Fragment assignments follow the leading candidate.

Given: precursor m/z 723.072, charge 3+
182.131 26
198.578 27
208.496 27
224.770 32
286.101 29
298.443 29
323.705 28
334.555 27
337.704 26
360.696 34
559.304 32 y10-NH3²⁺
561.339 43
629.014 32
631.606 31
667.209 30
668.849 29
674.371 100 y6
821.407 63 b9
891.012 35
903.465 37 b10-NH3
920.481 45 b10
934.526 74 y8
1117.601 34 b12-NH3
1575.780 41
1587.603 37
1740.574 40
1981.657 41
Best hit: LGANEAPPAVITVFLGDLLEK (toss-up, 60%)
Measured neutral mass: 2166.194 Da

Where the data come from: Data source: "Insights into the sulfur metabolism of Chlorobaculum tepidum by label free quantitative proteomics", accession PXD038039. This sample is of Chlorobaculum tepidum TLS origin. Experimental condition: material: whole cell lysate; time: 40 hours post incubation. Digestion protease: trypsin. MS2 fragmentation method: HCD.